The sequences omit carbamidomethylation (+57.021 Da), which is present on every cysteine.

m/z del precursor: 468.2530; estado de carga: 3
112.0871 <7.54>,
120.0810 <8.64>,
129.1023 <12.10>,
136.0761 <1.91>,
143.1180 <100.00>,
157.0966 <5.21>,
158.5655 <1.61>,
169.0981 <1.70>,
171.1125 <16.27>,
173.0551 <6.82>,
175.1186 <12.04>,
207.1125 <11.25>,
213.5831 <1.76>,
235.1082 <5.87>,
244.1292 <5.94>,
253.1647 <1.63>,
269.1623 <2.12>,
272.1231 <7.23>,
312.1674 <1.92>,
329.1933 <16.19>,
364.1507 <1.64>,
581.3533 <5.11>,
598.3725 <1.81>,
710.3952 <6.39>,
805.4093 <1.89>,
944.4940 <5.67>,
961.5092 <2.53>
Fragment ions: 112.0871 [immonium R-NH3] | 120.0810 [immonium F] | 129.1023 [int(GV-CO)] | 143.1180 [a2] | 157.0966 [int(GV)] | 171.1125 [b2] | 173.0551 [int(DG)] | 175.1186 [y1] | 207.1125 [int(SF-CO)] | 235.1082 [int(SF)] | 244.1292 [int(GVS)] | 272.1231 [int(VDG)] | 312.1674 [y3-NH3] | 329.1933 [y3] | 364.1507 [int(SFE)] | 581.3533 [y5-NH3] | 598.3725 [y5] | 710.3952 [y6-NH3] | 944.4940 [y8-NH3] | 961.5092 [y8]
Assignment: AVDGVSFELRPGR - fairly high
Formula: C61H99N19O19
Error: +0.5 ppm
Matched intensity: 95%
Neutral mass: 1401.737 Da

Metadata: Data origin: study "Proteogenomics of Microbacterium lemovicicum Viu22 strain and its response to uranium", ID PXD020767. Taxon: Microbacterium sp. LEw-1055. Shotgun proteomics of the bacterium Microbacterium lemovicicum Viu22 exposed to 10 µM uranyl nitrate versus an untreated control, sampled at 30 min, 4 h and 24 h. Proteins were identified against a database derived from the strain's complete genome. Sample details: strain: Viu22. Protein cleavage by trypsin. These spectra were measured on Q Exactive HF.